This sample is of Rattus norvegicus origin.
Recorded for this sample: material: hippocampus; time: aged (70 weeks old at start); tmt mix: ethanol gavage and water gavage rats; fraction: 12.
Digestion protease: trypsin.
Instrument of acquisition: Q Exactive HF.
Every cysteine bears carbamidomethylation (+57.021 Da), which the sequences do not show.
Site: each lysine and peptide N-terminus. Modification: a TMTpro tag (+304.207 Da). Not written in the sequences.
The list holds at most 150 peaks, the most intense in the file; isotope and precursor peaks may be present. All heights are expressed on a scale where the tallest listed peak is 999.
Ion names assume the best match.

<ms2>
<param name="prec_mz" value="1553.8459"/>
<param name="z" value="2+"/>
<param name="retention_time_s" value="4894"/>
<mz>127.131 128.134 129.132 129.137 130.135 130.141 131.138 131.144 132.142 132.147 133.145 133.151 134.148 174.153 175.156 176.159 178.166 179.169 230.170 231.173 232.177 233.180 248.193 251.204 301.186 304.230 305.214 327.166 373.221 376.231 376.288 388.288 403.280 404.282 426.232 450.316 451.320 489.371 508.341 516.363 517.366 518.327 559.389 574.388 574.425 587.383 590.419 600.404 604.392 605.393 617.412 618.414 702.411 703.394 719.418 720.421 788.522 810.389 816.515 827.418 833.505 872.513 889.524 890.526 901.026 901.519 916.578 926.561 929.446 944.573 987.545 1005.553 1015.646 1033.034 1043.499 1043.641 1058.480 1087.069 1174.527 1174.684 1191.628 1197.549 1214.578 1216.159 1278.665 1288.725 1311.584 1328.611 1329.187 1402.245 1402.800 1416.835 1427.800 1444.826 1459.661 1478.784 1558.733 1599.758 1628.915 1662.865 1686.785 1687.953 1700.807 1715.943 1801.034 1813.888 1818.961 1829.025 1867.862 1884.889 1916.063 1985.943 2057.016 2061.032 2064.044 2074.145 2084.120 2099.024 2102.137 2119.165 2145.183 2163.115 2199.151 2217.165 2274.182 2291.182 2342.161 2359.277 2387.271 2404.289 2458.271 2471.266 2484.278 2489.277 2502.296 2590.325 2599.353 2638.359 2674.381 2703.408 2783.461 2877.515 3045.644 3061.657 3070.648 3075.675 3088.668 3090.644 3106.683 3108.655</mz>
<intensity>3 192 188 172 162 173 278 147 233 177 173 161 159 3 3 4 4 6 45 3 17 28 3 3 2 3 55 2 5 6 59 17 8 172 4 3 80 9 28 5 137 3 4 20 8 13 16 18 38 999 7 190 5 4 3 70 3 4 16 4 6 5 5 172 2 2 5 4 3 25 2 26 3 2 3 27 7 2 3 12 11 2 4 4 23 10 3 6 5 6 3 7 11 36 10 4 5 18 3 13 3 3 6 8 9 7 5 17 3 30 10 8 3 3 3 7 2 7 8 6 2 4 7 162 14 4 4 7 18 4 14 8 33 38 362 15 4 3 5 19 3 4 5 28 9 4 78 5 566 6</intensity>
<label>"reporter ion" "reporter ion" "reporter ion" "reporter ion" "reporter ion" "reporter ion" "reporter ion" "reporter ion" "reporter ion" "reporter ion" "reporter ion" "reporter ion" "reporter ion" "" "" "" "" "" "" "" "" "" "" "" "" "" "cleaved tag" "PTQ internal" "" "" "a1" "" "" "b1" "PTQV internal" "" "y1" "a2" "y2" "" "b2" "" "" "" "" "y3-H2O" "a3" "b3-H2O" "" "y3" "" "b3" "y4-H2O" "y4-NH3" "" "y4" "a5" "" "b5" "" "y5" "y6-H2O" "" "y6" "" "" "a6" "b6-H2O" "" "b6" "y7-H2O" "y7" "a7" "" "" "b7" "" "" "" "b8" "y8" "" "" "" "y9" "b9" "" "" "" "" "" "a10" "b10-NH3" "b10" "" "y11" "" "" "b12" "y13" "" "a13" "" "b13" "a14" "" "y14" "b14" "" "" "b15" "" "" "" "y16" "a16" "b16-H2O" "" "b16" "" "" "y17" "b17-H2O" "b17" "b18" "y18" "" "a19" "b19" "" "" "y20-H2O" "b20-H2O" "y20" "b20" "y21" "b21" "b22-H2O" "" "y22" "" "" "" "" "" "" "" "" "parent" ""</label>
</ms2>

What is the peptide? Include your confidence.
VLTPTQVMNRPSSISWDGLDPGK
Match probability: 99%

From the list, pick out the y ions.
y1, y2, y3, y4, y5, y6, y7, y8, y9, y11, y13, y14, y16, y17, y18, y20, y21 and y22.

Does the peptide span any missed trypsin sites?
Count: 0.

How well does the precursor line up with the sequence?
The mass error is -0.2 ppm, as the calculated m/z is 1553.8462.